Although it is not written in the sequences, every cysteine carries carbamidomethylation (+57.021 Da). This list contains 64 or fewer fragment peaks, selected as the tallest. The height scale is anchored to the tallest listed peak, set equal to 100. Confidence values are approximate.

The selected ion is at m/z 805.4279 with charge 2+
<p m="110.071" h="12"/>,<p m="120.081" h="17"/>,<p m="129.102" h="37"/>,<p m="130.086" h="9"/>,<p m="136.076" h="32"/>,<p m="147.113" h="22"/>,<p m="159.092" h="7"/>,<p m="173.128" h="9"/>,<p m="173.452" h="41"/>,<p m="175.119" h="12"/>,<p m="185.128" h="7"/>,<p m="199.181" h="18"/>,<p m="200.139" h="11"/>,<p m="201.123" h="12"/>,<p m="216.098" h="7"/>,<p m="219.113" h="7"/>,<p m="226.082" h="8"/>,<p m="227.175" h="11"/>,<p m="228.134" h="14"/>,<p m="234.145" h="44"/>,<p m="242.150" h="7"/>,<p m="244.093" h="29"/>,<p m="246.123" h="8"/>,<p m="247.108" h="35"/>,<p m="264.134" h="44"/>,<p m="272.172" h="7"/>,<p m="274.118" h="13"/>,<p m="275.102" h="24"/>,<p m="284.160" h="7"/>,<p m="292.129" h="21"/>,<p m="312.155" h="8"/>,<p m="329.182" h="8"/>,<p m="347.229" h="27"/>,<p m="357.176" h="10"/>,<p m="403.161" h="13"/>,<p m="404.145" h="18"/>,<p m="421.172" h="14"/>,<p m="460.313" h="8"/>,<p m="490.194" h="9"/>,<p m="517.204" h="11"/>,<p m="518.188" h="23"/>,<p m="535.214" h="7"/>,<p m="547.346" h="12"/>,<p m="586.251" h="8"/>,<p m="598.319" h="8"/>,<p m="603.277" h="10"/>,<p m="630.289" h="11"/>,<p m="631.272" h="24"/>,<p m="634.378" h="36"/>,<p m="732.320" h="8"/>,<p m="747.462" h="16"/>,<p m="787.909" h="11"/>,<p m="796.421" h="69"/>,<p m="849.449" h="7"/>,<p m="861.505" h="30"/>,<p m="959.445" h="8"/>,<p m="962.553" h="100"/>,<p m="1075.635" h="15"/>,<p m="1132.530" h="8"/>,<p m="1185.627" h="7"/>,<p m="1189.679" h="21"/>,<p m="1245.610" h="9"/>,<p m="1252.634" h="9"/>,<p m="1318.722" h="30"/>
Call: QYENITNLSSIISK, near certain
Monoisotopic mass: 1608.8359 Da | Precursor error: +3.3 ppm | From protein: Cyclic di-GMP phosphodiesterase (SMUL_0962, A0AA86AL54) | Protein positions: 136-149 | Organism: Sulfurospirillum multivorans | Neutral mass: 1608.841 Da | Order not shown by the fragments: Q1-Y2
Assignments: y1-H2O+ at 129.102 | y1-NH3+ at 130.086 | Y immonium at 136.076 | y1+ at 147.113 | int(LS-CO) at 173.128 | int(II-CO) at 199.181 | int(NI-CO) at 200.139 | int(LS) at 201.123 | int(TN) at 216.098 | int(EN-H2O) at 226.082 | int(II) at 227.175 | int(NI) at 228.134 | y2+ at 234.145 | int(EN) at 244.093 | a2+ at 264.134 | b2-H2O+ at 274.118 | b2-NH3+ at 275.102 | b2+ at 292.129 | int(NIT) at 329.182 | y3+ at 347.229 | int(ENI) at 357.176 | b3-H2O+ at 403.161 | b3-NH3+ at 404.145 | b3+ at 421.172 | y4+ at 460.313 | b4-H2O+ at 517.204 | b4-NH3+ at 518.188 | b4+ at 535.214 | y5+ at 547.346 | b5-H2O+ at 630.289 | b5-NH3+ at 631.272 | y6+ at 634.378 | b6-NH3+ at 732.320 | y7+ at 747.462 | parent-H2O++ at 796.421 | y8+ at 861.505 | b8-NH3+ at 959.445 | y9+ at 962.553 | y10+ at 1075.635 | b10-H2O+ at 1132.530 | y11+ at 1189.679 | b11-H2O+ at 1245.610 | y12+ at 1318.722

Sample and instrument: Species in the dataset: Sulfurospirillum multivorans and Sulfurospirillum cavolei NBRC 109482. Cells lysed by bead mill; crude extract run briefly into SDS gel, band excised, reduced, alkylated, trypsin digested, ZipTip desalted; nano-LC C18 90 min gradient, Orbitrap Fusion DDA with HCD. Experimental condition: material: cells; extract: crude extract, short SDS gel cleanup. Digest: trypsin. The spectra come from Orbitrap Fusion, and fragmentation was by HCD.